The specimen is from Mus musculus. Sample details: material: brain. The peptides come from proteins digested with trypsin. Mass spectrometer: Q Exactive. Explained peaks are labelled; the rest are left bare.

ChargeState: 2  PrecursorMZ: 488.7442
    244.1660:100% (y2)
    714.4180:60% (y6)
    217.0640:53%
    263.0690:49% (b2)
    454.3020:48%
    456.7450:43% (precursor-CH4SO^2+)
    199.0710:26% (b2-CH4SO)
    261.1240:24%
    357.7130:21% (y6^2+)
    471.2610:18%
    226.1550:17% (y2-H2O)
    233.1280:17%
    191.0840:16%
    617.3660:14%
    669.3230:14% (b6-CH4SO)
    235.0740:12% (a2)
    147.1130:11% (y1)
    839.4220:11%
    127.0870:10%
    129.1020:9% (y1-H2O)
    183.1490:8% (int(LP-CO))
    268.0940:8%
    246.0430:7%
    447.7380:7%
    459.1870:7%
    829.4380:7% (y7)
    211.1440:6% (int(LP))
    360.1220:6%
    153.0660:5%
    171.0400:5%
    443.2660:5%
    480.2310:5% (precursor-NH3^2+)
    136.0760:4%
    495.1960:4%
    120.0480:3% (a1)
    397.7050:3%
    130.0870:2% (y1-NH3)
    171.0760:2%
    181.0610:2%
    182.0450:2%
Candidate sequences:
  M(+15.99)DER(+0.98)ALPK (65%)